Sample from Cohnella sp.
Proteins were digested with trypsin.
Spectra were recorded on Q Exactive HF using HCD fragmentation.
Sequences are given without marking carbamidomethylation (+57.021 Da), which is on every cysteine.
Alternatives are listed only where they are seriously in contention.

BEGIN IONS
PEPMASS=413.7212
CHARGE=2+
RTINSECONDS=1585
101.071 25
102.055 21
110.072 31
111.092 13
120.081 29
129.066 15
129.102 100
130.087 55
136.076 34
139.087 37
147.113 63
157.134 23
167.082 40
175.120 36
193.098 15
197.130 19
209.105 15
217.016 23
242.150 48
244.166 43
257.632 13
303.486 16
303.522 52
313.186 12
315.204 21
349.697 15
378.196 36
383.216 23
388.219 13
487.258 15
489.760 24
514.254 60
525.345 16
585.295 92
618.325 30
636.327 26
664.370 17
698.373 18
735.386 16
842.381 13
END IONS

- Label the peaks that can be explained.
  y1 +R: 175.120
y3 +AH: 383.216
y4 +M: 514.254
y4^2: 257.632
y5 +A: 585.295
y6 +L: 698.373
y6^2: 349.697
b2 +GA: 129.066
b3 +L: 242.150
b4 +A: 313.186
a2: 101.071
Imm-H: 110.072

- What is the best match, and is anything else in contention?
  GALAMAHR
Confidence in the match: firm, 98%
Also possible: none in contention